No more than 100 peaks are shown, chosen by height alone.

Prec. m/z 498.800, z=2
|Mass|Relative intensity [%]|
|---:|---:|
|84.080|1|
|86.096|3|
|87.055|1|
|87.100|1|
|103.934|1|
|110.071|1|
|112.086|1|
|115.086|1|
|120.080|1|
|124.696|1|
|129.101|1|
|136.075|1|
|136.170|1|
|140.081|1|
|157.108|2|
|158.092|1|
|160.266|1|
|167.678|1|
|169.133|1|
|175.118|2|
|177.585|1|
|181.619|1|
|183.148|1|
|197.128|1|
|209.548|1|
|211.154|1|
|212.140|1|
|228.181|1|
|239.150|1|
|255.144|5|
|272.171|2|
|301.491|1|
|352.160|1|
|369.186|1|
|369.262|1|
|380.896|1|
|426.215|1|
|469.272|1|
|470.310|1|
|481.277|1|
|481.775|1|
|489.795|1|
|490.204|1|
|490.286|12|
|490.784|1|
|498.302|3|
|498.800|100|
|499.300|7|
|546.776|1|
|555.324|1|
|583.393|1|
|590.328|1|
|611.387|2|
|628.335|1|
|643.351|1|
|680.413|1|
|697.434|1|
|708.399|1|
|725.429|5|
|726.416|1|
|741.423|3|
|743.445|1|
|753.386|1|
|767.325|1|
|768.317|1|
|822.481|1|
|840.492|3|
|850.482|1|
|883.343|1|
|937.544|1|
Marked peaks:
- 175.12: y1
- 272.17: y2
- 628.34: y5
- 741.42: y6
- 840.49: y7
- 369.26: b3
- 611.39: b5
- 725.43: b6
- 822.48: b7
- 157.11: y1-18
- 158.09: y1-17
- 255.14: y2-17
- 369.19: y3-17
- 239.15: b2-17
- 481.28: b4-17
- 708.40: b6-17
- 228.18: a2
- 583.39: a5
- 697.43: a6
- 489.80: prec-18^2
- 490.29: prec-17^2
- 498.80: prec^2
- 86.10: imm. L/I
- 87.06: imm. N
- 112.09: imm. R-17
- 87.10: imm. L/I iso1
- 490.78: prec-17^2 iso1
- 499.30: prec^2 iso1
ID: RVLEINPR
Reliability: 99%
Chemical formula: C43H77N15O12 | Matched intensity: 86% | Bond coverage: 6 of 7 | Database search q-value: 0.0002

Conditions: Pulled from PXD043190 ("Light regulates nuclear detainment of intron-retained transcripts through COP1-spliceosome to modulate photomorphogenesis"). Sample source (organism): Arabidopsis thaliana. Sample conditions: genotype: DCS1 overexpression (YFP tag); treatment: immunoprecipitation bait DCS1 (YFP tag). The proteins underwent trypsin digestion. Note that the data were acquired on Orbitrap Fusion with HCD fragmentation.